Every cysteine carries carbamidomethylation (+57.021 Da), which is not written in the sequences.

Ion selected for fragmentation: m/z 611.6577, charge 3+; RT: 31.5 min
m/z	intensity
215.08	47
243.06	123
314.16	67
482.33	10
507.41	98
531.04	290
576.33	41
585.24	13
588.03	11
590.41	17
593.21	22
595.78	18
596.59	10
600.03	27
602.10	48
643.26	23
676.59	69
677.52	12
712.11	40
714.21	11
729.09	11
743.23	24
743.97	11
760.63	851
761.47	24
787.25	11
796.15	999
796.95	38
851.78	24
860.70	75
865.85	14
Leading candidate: LEAPAPIDRNIYVM(ox)SK (90%)
Mods: oxidation on M14
Mass error: +0.6 ppm
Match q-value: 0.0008
Source protein: Glutamine synthetase (glnA, P12425)
Residues: 362-377
Species: Bacillus subtilis
Precursor neutral mass: 1831.951 Da
Annotation: 215.08 a2; 243.06 b2; 314.16 b3; 507.41 y13+++; 531.04 y14+++ or b10-NH3++; 643.26 y5; 676.59 y11++; 712.11 y12++; 760.63 y13++; 796.15 y14++; 860.70 y15++

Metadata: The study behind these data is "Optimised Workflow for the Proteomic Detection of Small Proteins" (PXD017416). Source species: Bacillus subtilis subsp. subtilis str. 168. Experimental condition: strain: 168 trp+; material: cells (intracellular proteins); extract: Lys-C digest; method: LTQ Orbitrap Elite, CID. Fragmentation = CID. Fragment tolerance: 0.5 m/z.